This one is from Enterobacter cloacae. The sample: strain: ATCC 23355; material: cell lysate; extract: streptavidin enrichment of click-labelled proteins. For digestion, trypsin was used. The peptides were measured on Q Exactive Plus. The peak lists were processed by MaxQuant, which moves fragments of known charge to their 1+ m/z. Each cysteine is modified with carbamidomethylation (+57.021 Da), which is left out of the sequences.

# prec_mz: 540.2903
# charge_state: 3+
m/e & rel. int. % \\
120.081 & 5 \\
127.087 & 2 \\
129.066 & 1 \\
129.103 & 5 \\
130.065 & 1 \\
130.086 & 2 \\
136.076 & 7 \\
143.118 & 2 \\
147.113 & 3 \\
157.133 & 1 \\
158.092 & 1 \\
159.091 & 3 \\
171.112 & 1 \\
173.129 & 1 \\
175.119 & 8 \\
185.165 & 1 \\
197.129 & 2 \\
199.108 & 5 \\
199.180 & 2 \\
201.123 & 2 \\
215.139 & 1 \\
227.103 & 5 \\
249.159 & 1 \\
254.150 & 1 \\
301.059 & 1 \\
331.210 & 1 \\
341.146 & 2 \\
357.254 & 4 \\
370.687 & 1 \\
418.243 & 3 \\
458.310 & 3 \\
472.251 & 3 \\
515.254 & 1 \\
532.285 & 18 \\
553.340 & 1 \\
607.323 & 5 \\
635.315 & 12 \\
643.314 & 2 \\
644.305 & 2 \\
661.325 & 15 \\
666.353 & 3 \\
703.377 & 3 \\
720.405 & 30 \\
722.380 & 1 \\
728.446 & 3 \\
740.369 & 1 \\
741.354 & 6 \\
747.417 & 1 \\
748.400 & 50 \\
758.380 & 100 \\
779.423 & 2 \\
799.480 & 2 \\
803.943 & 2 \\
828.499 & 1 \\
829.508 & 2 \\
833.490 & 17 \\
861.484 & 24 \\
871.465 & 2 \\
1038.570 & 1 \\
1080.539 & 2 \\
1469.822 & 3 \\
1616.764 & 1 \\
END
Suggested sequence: SLRDYLLPENSGVR [almost certain, 99%]
Formula: C70H115N21O23
Precursor mass error: +1.0 ppm
Backbone bonds with an ion: 10 of 13
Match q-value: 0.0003
Neutral mass: 1617.849 Da
Order not fixed by the main ion series: S1-L2, R3-D4, G12-V13
Identified fragments:
y1: 175.119
y3: 331.210
y4: 418.243
y5: 532.285
y6: 661.325
y7: 758.380
y8: 871.465
b2: 201.123
b4: 472.251
b5: 635.315
b6: 748.400
b7: 861.484
y1-NH3: 158.092
y5-NH3: 515.254
y6-H2O: 643.314
y6-NH3: 644.305
y7-H2O: 740.369
y7-NH3: 741.354
y7-H2O++: 370.687
a2: 173.129
a5: 607.323
a6: 720.405
a7: 833.490
int. PE-CO: 199.108
int. PE: 227.103
int. PEN: 341.146
immonium Y: 136.076